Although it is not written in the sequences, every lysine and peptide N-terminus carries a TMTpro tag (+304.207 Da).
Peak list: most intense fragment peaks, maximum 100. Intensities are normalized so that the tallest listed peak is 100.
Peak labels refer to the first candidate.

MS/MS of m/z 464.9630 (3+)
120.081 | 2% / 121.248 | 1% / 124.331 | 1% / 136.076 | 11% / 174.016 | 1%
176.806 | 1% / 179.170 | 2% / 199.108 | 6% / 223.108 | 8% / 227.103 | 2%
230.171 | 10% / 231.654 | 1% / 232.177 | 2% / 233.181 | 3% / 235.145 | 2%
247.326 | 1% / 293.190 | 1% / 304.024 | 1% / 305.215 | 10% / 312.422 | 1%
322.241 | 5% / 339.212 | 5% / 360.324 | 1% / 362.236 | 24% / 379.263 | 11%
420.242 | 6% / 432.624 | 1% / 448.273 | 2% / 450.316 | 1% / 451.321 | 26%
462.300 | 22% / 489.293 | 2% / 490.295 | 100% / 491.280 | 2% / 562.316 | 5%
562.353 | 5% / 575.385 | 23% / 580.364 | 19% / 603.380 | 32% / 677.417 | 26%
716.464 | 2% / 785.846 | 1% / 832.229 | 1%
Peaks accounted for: 451.321: y1 +K; 580.364: y2 +E; 677.417: y3 +P; 339.212: y3++; 362.236: b1 +G; 490.295: b2 +Q; 603.380: b3 +I; 716.464: b4 +L; 562.353: y2-H2O; 462.300: a2; 575.385: a3; 199.108: PE-CO internal; 227.103: PE internal; 305.215: tag ion
Candidates, best first: {"GQILPEK": "95%"}
Monoisotopic mass: 1391.8633 Da
Matched intensity: 77%
Backbone bonds with an ion: 6 of 6
Precursor neutral mass: 1391.867 Da
Order not fixed by the main ion series: none

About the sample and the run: Source species: Rattus norvegicus. Conditions of this sample: material: whole brain. Proteolysis was carried out with trypsin. Which instrument and fragmentation? Orbitrap Fusion and HCD.